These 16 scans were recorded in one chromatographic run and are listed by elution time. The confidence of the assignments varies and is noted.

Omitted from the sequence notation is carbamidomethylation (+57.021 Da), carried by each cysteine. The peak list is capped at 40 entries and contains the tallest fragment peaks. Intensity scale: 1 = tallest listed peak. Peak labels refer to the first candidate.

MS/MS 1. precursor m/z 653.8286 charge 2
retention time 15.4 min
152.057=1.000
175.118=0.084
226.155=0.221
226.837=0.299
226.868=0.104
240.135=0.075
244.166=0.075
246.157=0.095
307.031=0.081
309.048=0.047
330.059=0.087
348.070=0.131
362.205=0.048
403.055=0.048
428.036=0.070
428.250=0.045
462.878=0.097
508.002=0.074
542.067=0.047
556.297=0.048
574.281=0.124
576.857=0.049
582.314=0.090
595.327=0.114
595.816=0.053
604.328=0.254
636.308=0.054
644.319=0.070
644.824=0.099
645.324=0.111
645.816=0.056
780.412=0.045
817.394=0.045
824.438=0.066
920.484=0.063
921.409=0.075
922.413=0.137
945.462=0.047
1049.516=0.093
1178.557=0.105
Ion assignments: 645.324 precursor-17^2, 1178.557 y10, 644.824 precursor-18^2, 1049.516 y9, 240.135 b2-18, 920.484 y8, 362.205 y3, 945.462 b8, 817.394 b7
Candidate peptides:
#1 KEESETLQSQK (0.99)
Precursor mass error: +1.1 ppm | Protein: Cell division protein FtsN (ftsN, P29131) | Position in protein: 59-69 | Species: Escherichia coli

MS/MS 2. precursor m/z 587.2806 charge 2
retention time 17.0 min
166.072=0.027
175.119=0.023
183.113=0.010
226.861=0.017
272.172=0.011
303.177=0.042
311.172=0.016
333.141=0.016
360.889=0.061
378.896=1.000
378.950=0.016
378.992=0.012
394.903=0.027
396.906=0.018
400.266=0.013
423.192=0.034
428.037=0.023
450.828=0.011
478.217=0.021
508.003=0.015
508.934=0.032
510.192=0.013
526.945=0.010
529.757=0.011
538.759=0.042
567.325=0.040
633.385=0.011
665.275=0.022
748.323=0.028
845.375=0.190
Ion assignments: 845.375 y8, 303.177 y2, 423.192 y8^2, 748.323 y7, 175.119 y1, 478.217 y9-18^2, 311.172 b3-18, 183.113 b2-18
Candidate peptides:
#1 LSQPGGSEDQR (0.90)
Precursor mass error: +3.8 ppm | Protein: Chromosome partition protein MukB (mukB, Q8XDG0) | Position in protein: 663-673 | Species: Escherichia coli

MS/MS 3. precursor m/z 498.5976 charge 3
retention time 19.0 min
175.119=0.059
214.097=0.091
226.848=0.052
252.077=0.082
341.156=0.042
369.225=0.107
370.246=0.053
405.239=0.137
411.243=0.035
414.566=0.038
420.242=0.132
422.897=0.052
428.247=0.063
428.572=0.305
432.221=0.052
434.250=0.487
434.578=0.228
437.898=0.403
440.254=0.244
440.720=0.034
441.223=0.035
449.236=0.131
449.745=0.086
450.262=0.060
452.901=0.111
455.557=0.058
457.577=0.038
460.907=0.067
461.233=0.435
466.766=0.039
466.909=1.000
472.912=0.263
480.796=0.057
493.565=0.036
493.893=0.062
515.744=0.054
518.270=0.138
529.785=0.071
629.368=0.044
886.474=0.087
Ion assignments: 518.270 y5, 886.474 y9, 460.907 y13^3, 175.119 y1, 432.221 b8^2
Candidate peptides:
#1 LNDHKPASIGQASR (0.90)
Precursor mass error: -2.5 ppm | Protein: tRNA uridine 5-carboxymethylaminomethyl modification enzyme MnmG (mnmG, Q8XAY0) | Position in protein: 590-603 | Species: Escherichia coli

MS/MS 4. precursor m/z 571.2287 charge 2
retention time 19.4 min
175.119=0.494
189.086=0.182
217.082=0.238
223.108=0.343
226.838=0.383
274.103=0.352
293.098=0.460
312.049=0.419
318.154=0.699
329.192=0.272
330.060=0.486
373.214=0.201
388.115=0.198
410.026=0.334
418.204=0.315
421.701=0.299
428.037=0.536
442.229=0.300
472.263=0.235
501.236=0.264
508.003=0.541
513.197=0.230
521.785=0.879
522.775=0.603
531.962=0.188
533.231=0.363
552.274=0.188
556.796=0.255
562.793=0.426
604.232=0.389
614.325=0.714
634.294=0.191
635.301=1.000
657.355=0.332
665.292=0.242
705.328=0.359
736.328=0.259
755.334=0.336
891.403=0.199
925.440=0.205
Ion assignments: 175.119 y1, 736.328 y6, 665.292 y5, 388.115 b3-18
Candidate peptides:
#1 EEM(+15.99)ATEMER (0.90)
Precursor mass error: +0.1 ppm | Protein: Cysteine desulfurase IscS (iscS, P0A6B9) | Position in protein: 261-269 | Species: Escherichia coli

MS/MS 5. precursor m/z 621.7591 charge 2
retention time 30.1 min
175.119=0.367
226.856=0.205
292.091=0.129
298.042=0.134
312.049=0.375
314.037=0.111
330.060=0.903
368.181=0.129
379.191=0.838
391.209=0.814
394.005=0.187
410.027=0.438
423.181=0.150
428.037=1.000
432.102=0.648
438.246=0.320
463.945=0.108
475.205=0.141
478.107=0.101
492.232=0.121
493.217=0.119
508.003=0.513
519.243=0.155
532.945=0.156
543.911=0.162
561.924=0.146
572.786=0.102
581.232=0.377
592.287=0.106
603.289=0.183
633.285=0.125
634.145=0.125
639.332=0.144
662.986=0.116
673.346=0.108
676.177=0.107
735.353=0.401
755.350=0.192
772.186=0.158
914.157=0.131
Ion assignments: 175.119 y1, 755.350 y6, 592.287 y5
Candidate peptides:
#1 DENEYQAMSR (0.90)
Precursor mass error: +4.3 ppm | Protein: UDP-N-acetylglucosamine 2-epimerase (wecB, P27828) | Position in protein: 342-351 | Species: Escherichia coli

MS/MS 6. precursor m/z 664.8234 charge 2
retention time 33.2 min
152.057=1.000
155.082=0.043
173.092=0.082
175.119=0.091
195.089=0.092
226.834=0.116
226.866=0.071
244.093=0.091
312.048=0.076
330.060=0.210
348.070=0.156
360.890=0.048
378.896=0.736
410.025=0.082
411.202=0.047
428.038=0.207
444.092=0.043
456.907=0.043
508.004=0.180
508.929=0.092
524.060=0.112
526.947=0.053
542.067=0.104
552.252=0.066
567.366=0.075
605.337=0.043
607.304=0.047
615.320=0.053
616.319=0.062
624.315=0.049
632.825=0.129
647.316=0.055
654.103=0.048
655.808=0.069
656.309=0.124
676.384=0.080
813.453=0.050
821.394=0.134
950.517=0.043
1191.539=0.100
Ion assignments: 632.825 precursor-64^2, 656.309 precursor-17^2, 175.119 y1, 244.093 b3, 676.384 y6, 655.808 precursor-18^2, 813.453 y7, 607.304 y12^2, 605.337 y5, 950.517 y9-64
Candidate peptides:
#1 DGAANSHAAIM(+15.99)VR (0.90)
Precursor mass error: +1.5 ppm | Protein: Phosphoenolpyruvate-dependent phosphotransferase system (ptsP, P37177) | Position in protein: 350-362 | Species: Escherichia coli

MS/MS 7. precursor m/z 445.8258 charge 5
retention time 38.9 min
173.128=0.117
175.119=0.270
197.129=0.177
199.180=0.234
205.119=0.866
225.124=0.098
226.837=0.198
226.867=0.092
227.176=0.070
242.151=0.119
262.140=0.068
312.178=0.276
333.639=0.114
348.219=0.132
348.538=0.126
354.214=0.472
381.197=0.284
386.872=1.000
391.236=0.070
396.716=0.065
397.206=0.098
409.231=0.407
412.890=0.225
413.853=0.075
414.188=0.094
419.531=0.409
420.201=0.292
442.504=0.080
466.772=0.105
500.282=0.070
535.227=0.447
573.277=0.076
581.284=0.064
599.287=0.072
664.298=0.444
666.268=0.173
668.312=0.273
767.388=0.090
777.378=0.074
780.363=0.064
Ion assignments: 205.119 y3^2, 409.231 y3, 312.178 y2, 668.312 y6, 175.119 y1, 242.151 b2, 225.124 b2-17, 581.284 y5
Candidate peptides:
#1 IQQSINALHQHGMVSGDPHR (0.90)
Precursor mass error: +0.3 ppm | Protein: Lipopolysaccharide core heptose(II) kinase WaaY (waaY, P27240) | Position in protein: 144-163 | Species: Escherichia coli

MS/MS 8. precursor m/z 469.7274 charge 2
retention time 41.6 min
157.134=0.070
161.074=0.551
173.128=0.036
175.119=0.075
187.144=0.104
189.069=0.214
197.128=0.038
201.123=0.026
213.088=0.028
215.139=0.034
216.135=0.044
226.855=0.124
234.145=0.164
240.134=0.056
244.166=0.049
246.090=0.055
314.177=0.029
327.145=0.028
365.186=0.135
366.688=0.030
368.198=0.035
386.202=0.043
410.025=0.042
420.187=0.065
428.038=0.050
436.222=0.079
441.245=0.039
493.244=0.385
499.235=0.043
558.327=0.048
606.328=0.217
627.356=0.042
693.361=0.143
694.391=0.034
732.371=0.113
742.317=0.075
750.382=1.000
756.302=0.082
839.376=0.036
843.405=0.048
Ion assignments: 750.382 y8, 161.074 a2, 493.244 y5, 606.328 y6, 189.069 b2, 234.145 y2, 693.361 y7, 365.186 y3, 732.371 y8-18, 436.222 y4, 246.090 b3, 216.135 y2-18, 173.128 internal SL-28, 366.688 y8-18^2, 201.123 internal SL
Candidate peptides:
#1 GMGSLGAMSK (0.99)
Precursor mass error: +4.4 ppm | Protein: Inosine-5'-monophosphate dehydrogenase (guaB, P0ADG8) | Position in protein: 387-396 | Species: Escherichia coli

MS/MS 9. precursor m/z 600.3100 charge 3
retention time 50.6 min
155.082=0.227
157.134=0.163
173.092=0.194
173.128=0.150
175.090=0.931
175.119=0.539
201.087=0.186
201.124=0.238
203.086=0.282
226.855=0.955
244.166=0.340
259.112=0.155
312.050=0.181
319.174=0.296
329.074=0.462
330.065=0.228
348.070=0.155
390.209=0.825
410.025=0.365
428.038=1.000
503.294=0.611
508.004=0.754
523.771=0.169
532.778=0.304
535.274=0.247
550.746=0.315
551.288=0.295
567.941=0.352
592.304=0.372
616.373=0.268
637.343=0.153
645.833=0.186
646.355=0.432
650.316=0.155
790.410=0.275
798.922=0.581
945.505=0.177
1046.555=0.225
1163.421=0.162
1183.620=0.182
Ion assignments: 175.090 a2, 798.922 y17^2, 646.355 y7, 592.304 y12^2, 203.086 b2, 790.410 y17-17^2, 1046.555 y11, 1183.620 y12, 945.505 y10, 523.771 y11^2
Candidate peptides:
#1 AMAGSVVHTGEIGAGNVTK (0.90)
Precursor mass error: +2.1 ppm | Protein: 2-hydroxy-3-oxopropionate reductase (garR, P0ABQ2) | Position in protein: 152-170 | Species: Escherichia coli

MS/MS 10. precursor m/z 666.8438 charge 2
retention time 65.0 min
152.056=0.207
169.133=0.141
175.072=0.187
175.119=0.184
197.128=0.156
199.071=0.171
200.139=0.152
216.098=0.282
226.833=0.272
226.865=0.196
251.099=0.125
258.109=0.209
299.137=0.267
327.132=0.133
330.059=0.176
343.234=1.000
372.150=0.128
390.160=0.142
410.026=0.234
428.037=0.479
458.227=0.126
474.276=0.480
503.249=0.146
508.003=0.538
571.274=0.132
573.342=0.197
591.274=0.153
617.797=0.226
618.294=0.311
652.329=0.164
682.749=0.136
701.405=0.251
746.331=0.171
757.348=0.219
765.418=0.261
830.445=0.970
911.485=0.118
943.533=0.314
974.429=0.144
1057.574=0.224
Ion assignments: 343.234 y3, 830.445 y7, 474.276 y4, 943.533 y8, 216.098 internal TN, 701.405 y6, 1057.574 y9, 258.109 b3-18, 573.342 y5, 175.072 b2, 197.128 internal PV, 503.249 b5, 390.160 b4, 169.133 internal PV-28, 372.150 b4-18, 458.227 internal TNIE
Candidate peptides:
#1 SSTNIEQVMPVK (0.99)
Precursor mass error: -1.8 ppm | Protein: Chromosome partition protein MukE (mukE, P22524) | Position in protein: 2-13 | Species: Escherichia coli

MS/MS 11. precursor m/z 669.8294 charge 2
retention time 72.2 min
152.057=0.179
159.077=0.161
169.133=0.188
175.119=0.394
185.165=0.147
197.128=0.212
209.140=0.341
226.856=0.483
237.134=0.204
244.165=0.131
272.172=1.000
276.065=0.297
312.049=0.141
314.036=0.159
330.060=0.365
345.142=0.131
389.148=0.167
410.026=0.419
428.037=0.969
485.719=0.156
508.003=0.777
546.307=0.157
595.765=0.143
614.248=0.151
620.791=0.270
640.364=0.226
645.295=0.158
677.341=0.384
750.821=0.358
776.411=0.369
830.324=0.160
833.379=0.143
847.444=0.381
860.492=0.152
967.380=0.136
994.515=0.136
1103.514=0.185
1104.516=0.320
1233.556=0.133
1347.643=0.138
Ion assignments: 175.119 y1, 677.341 y7, 847.444 y9, 776.411 y8, 159.077 b2, 994.515 y10, 345.142 b4
Candidate peptides:
#1 TGADFAVMSGGGIR (0.99)
Precursor mass error: +3.3 ppm | Protein: Protein UshA (ushA, P07024) | Position in protein: 397-410 | Species: Escherichia coli

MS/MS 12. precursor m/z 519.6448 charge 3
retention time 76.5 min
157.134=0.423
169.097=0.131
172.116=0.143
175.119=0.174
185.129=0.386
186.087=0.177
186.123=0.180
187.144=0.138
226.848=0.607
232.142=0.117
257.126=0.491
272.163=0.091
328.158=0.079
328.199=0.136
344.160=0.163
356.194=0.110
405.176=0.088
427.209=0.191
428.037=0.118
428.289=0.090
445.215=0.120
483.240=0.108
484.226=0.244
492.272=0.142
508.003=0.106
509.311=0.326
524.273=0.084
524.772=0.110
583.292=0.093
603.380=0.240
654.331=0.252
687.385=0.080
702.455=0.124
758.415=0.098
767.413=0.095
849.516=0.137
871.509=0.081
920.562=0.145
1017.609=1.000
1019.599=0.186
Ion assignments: 1017.609 y10, 257.126 internal AAN, 157.134 a2, 185.129 b2, 509.311 y10^2, 603.380 y6, 920.562 y9, 849.516 y8, 702.455 y7, 356.194 internal AANV
Candidate peptides:
#1 IAAANVPAFVSGKALK (0.90)
Precursor mass error: +2.5 ppm | Protein: DNA-binding protein HU-alpha (hupA, P0ACF2) | Position in protein: 71-86 | Species: Escherichia coli

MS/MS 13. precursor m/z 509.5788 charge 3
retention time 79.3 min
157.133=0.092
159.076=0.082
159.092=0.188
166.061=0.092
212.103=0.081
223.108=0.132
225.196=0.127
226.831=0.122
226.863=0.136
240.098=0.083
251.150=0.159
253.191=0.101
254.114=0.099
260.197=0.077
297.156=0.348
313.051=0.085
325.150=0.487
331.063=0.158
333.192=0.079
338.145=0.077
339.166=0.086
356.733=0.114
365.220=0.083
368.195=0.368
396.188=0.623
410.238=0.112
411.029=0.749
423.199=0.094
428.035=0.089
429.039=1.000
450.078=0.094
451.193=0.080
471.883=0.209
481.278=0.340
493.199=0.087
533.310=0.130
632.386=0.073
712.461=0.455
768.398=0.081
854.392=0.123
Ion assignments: 471.883 y11^3, 159.092 imm(W), 251.150 b2, 854.392 y6, 423.199 b4, 212.103 b4^2, 333.192 y2
Candidate peptides:
#1 LHGDLHDFMQWK (0.90)
Precursor mass error: +0.6 ppm | Protein: Queuine tRNA-ribosyltransferase (tgt, P0A849) | Position in protein: 72-83 | Species: Escherichia coli

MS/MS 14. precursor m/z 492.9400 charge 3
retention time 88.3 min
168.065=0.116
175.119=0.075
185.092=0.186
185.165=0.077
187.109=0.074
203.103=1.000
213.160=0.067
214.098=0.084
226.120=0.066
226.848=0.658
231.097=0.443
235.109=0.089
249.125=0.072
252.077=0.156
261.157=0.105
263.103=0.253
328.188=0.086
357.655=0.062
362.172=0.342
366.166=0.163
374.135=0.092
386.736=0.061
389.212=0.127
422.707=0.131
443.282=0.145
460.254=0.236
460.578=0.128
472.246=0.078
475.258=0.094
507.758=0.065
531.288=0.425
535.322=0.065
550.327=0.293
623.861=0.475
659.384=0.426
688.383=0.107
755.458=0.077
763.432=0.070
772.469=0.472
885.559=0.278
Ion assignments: 203.103 a2, 623.861 y12^2, 772.469 y8, 231.097 b2, 659.384 y7, 531.288 y6, 362.172 internal FDV, 550.327 y11^2, 885.559 y9, 263.103 internal FD, 460.254 y5, 443.282 y9^2, 389.212 y4, 688.383 y13^2, 261.157 y2, 475.258 internal FDVI, 235.109 internal FD-28, 328.188 internal DVI, 185.165 internal VI-28, 213.160 internal VI, 386.736 y8^2
Candidate peptides:
#1 TEFDVILKAAGANK (0.99)
Precursor mass error: -0.2 ppm | Protein: Large ribosomal subunit protein bL12 (rplL, P0A7K4) | Position in protein: 53-66 | Species: Escherichia coli

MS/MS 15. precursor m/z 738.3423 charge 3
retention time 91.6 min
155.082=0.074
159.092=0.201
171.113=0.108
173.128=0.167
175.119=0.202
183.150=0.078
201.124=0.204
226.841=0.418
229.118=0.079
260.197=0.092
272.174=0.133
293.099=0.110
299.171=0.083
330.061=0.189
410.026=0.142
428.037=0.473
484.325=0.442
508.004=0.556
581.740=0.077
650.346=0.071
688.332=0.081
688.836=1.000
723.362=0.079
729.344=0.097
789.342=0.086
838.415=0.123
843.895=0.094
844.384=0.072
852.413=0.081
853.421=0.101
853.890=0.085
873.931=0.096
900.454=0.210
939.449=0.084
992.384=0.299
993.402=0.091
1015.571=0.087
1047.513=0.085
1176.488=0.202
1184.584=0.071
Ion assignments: 900.454 y7, 175.119 y1, 838.415 y14^2, 873.931 y15^2, 1047.513 y8, 939.449 y16^2, 1184.584 y9
Candidate peptides:
#1 STM(+15.99)MAGLSYAHFTQYGYLR (0.75)
#2 STMM(+15.99)AGLSYAHFTQYGYLR (0.15)
Too few site-determining ions to place the modification firmly.
Protein: MltA-interacting protein (mipA, P0A908) | Position in protein: 107-125 | Species: Escherichia coli

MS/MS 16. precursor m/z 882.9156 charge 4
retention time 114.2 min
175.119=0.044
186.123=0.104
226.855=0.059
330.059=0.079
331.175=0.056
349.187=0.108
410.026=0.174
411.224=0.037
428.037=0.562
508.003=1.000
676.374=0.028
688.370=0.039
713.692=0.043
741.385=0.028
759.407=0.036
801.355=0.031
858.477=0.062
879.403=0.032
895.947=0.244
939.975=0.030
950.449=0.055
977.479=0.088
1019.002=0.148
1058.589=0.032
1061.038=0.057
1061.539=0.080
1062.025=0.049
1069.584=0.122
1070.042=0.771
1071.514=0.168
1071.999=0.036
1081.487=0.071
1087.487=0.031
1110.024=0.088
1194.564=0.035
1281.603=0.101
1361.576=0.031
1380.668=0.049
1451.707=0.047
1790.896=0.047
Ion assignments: 676.374 y6
Candidate peptides:
#1 WAPLWVIDFPMFEDDGEGGLTAMHHPFTSPK (0.60)

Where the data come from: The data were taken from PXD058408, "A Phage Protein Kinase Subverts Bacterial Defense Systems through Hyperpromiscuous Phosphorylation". Sample species: Escherichia coli. The study asks how the T7 phage kinase (T7K, gene 0.7) counteracts bacterial defences, using phosphoproteomics of E. coli infected with wild-type T7 and kinase mutants, other phages, or carrying defence systems. The design includes uninfected controls, kinase knockout and catalytic-dead T7 mutants, time courses, and three biological replicates per infection state. Sample conditions: material: cells. The proteins had been digested by trypsin. The data were collected using HCD fragmentation.